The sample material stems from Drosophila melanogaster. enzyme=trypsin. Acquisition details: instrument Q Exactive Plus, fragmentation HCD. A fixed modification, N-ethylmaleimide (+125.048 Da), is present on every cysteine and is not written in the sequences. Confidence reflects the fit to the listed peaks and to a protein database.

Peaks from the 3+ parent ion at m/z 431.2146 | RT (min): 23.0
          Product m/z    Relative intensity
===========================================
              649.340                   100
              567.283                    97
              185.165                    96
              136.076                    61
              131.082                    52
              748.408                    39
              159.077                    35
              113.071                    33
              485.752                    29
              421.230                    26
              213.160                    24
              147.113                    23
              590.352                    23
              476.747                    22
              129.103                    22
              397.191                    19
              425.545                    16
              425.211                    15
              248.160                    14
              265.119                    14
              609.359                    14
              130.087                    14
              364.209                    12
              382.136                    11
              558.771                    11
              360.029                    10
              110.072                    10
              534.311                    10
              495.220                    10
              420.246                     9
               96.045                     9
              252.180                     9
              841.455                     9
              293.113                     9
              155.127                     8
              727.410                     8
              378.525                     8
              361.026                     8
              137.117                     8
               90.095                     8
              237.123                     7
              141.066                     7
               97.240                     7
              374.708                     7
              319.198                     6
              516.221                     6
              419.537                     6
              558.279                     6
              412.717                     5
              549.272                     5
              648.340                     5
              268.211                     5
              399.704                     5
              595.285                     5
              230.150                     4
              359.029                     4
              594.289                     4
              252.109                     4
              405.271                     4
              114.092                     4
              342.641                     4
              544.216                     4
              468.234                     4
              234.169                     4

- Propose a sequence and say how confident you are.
  GTYENHGLTATK (confidence 99%)

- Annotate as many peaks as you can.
  110.072 [immonium H] | 129.103 [y1-H2O] | 130.087 [y1-NH3] | 131.082 [a2] | 136.076 [immonium Y] | 141.066 [b2-H2O] | 147.113 [y1] | 159.077 [b2] | 230.150 [y2-H2O] | 237.123 [int. TY-CO] | 248.160 [y2] | 252.109 [int. NH] | 265.119 [int. TY] | 293.113 [int. YE] | 319.198 [y3] | 342.641 [b6-H2O(2+)] | 364.209 [y7(2+)] | 378.525 [y10(3+)] | 412.717 [y8-NH3(2+)] | 420.246 [y4] | 421.230 [y8(2+)] | 425.211 [precursor-H2O(3+)] | 425.545 [precursor-H2O(3+) M+1] | 476.747 [y9-H2O(2+)] | 485.752 [y9(2+)] | 544.216 [int. YENH] | 558.279 [y10-H2O(2+)] | 558.771 [y10-NH3(2+)] | 567.283 [y10(2+)] | 590.352 [y6] | 727.410 [y7] | 841.455 [y8]